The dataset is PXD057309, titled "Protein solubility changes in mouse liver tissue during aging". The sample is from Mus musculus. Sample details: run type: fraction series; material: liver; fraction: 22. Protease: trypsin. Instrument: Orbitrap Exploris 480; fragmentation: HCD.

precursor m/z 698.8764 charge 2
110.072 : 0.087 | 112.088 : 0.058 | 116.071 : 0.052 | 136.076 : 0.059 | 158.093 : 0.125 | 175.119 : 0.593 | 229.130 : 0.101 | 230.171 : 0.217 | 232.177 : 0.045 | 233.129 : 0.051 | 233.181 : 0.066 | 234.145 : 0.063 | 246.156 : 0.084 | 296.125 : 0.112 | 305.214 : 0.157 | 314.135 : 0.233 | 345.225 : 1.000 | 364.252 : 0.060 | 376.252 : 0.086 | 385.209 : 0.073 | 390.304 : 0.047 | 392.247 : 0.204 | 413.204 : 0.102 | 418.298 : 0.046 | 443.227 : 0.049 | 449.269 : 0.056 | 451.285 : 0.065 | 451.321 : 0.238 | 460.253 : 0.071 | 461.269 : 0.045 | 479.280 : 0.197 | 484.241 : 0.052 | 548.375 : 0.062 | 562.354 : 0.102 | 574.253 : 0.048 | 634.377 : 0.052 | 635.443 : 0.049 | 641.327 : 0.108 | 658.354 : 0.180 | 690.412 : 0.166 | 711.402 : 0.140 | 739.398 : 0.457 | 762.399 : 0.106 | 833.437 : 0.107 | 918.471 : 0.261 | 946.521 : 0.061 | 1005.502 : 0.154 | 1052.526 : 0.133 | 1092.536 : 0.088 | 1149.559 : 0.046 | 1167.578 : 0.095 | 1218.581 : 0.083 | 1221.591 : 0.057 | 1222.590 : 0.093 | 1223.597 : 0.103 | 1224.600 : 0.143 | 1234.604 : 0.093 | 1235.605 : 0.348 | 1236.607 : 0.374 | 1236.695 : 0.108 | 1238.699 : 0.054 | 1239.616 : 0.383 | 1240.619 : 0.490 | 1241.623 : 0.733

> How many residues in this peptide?
Number of residues: 10.

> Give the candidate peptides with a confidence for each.
[TMTpro]-SSPYPTDVAR
Assignment confidence: confident

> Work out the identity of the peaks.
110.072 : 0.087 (n/a) | 112.088 : 0.058 (Imm-R-17) | 116.071 : 0.052 (n/a) | 136.076 : 0.059 (Imm-Y) | 158.093 : 0.125 (y1-17) | 175.119 : 0.593 (y1) | 229.130 : 0.101 (y2-17) | 230.171 : 0.217 (n/a) | 232.177 : 0.045 (n/a) | 233.129 : 0.051 (n/a) | 233.181 : 0.066 (n/a) | 234.145 : 0.063 (n/a) | 246.156 : 0.084 (y2) | 296.125 : 0.112 (internal PTD-18) | 305.214 : 0.157 (cleaved tag) | 314.135 : 0.233 (internal PTD) | 345.225 : 1.000 (y3) | 364.252 : 0.060 (a1) | 376.252 : 0.086 (n/a) | 385.209 : 0.073 (n/a) | 390.304 : 0.047 (n/a) | 392.247 : 0.204 (b1) | 413.204 : 0.102 (internal PTDV) | 418.298 : 0.046 (n/a) | 443.227 : 0.049 (y4-17) | 449.269 : 0.056 (n/a) | 451.285 : 0.065 (a2) | 451.321 : 0.238 (n/a) | 460.253 : 0.071 (y4) | 461.269 : 0.045 (b2-18) | 479.280 : 0.197 (b2) | 484.241 : 0.052 (internal PTDVA) | 548.375 : 0.062 (n/a) | 562.354 : 0.102 (n/a) | 574.253 : 0.048 (internal PYPTD) | 634.377 : 0.052 (n/a) | 635.443 : 0.049 (n/a) | 641.327 : 0.108 (y6-17) | 658.354 : 0.180 (y6) | 690.412 : 0.166 (n/a) | 711.402 : 0.140 (a4) | 739.398 : 0.457 (b4) | 762.399 : 0.106 (n/a) | 833.437 : 0.107 (n/a) | 918.471 : 0.261 (y8) | 946.521 : 0.061 (n/a) | 1005.502 : 0.154 (y9) | 1052.526 : 0.133 (b7) | 1092.536 : 0.088 (n/a) | 1149.559 : 0.046 (n/a) | 1167.578 : 0.095 (n/a) | 1218.581 : 0.083 (n/a) | 1221.591 : 0.057 (n/a) | 1222.590 : 0.093 (n/a) | 1223.597 : 0.103 (n/a) | 1224.600 : 0.143 (n/a) | 1234.604 : 0.093 (n/a) | 1235.605 : 0.348 (n/a) | 1236.607 : 0.374 (n/a) | 1236.695 : 0.108 (n/a) | 1238.699 : 0.054 (n/a) | 1239.616 : 0.383 (n/a) | 1240.619 : 0.490 (n/a) | 1241.623 : 0.733 (n/a)

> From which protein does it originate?
2-oxoglutarate dehydrogenase complex component E1 (Ogdh, Q60597), residues 457 to 466 (shared; other genes: 1).

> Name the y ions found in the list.
y1, y2, y3, y4, y6, y8 and y9.